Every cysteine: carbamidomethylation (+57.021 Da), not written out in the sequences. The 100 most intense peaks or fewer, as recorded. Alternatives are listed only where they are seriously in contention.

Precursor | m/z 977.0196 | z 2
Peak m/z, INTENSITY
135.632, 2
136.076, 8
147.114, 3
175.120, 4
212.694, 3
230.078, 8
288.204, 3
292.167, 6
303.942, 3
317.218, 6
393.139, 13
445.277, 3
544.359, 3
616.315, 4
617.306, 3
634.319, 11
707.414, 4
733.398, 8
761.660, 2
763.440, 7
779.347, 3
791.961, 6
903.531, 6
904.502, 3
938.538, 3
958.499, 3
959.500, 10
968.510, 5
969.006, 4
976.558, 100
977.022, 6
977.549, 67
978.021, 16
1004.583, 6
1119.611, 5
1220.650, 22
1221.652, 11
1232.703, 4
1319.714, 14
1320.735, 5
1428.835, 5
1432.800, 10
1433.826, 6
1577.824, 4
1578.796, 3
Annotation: imm. Y at 136.076, y1 at 147.114, b2 at 230.078, internal-YK at 292.167, y3 at 317.218, b3 at 393.139, y4 at 445.277, b5-H2O at 616.315, b5-NH3 at 617.306, b5 at 634.319, y6 at 707.414, b6 at 733.398, y8 at 903.531, p-NH3 2+ at 968.510, p-NH3 2+ 13C at 969.006, p 2+ at 977.022, y9 at 1004.583, y10 at 1119.611, y11 at 1220.650, y11 13C at 1221.652, y12 at 1319.714, y13 at 1432.800
Potential peptides:
1) NDYKLVTDTPVYVQAVK 99%
Mods: none | Calculated monoisotopic mass: 1952.0255 Da | Precursor error: -0.4 ppm | Bonds covered: 12 of 16 | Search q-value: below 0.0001 | From protein: Nebulin (Neb, A0A571BF58) | Position in protein: 5612-5628 | Protein's organism: Mus musculus

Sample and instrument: The sample originates from Mus musculus. Digestion: trypsin. Run on Q Exactive HF, fragmented with HCD.